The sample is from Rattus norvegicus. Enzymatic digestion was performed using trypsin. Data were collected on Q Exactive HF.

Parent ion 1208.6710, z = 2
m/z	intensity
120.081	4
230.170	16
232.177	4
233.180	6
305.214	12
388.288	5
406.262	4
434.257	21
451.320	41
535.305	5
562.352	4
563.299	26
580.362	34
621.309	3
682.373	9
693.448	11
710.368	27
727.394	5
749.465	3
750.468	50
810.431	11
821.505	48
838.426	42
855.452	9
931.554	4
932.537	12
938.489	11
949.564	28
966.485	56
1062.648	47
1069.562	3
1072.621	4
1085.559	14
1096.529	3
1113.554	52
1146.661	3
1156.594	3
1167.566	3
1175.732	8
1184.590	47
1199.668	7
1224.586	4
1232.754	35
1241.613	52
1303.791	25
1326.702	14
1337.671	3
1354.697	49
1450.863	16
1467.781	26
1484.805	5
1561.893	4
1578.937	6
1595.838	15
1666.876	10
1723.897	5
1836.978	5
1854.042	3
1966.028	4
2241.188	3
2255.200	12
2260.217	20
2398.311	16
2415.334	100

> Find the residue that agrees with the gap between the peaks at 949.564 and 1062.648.
Difference 113.084, in line with leucine or isoleucine (L/I) (residue mass 113.084).

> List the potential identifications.
  [TMTpro]-EEFQQFAGILQAGIEK[TMTpro] [confident]

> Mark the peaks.
- y1 +K[TMTpro], 451.320
- y2 +E, 580.362
- y3 +I, 693.448
- y4 +G, 750.468
- y5 +A, 821.505
- y6 +Q, 949.564
- y7 +L, 1062.648
- y8 +I, 1175.732
- y9 +G, 1232.754
- y10 +A, 1303.791
- y11 +F, 1450.863
- y14 +FQQ, 1854.042
- b1 +[TMTpro]-E, 434.257
- b2 +E, 563.299
- b3 +F, 710.368
- b4 +Q, 838.426
- b5 +Q, 966.485
- b6 +F, 1113.554
- b7 +A, 1184.590
- b8 +G, 1241.613
- b9 +I, 1354.697
- b10 +L, 1467.781
- b11 +Q, 1595.838
- b12 +A, 1666.876
- b13 +G, 1723.897
- b14 +I, 1836.978
- b15 +E, 1966.028
- y2-H2O, 562.352
- y6-H2O, 931.554
- y6-NH3, 932.537
- y12-NH3, 1561.893
- b6-NH3, 1096.529
- b7-NH3, 1167.566
- b8-NH3, 1224.586
- b9-NH3, 1337.671
- a1, 406.262
- a2, 535.305
- a3, 682.373
- a4, 810.431
- a5, 938.489
- a6, 1085.559
- a7, 1156.594
- a9, 1326.702
- prec-H2O(2+), 1199.668
- immonium F, 120.081
- tag ion, 305.214

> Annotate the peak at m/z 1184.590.
m/z 1184.590 is identified as b7, representing the first 7 residues (EEFQQFA), charge 1+.

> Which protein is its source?
Quinone oxidoreductase (Cryz, Q6AYT0), residues 277 to 292.

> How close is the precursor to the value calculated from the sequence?
Against the calculated m/z of 1208.6720, the error is -0.9 ppm.